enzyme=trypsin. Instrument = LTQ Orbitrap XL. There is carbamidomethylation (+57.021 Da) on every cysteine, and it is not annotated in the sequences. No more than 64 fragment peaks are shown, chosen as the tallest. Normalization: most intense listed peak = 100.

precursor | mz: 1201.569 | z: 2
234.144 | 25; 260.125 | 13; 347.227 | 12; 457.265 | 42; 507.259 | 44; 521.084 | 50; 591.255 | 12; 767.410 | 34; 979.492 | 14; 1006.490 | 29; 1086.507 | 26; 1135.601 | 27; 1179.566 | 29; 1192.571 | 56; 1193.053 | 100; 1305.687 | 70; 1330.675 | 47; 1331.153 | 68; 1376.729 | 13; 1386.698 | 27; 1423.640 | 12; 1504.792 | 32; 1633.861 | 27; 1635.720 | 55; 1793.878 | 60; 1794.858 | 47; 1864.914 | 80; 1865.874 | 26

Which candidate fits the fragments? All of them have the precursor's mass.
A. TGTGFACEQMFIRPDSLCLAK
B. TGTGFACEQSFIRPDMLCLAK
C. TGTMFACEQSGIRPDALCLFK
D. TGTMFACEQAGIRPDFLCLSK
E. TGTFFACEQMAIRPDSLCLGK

Selected: D, TGTMFACEQAGIRPDFLCLSK. The b and y ions that match come to 1 for A, 1 for B, 7 for C, 16 for D and 1 for E.

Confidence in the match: 0.99
What each peak is:
- y2, 234.144
- b3, 260.125
- y3, 347.227
- y4, 507.259
- b6-18, 591.255
- y6, 767.410
- y8, 979.492
- y17(2+), 1006.490
- y9, 1135.601
- parent-18(2+), 1192.571
- parent-17(2+), 1193.053
- y11, 1305.687
- y12, 1376.729
- b13, 1423.640
- y13, 1504.792
- y14, 1633.861
- b15, 1635.720
- y15, 1793.878
- y16, 1864.914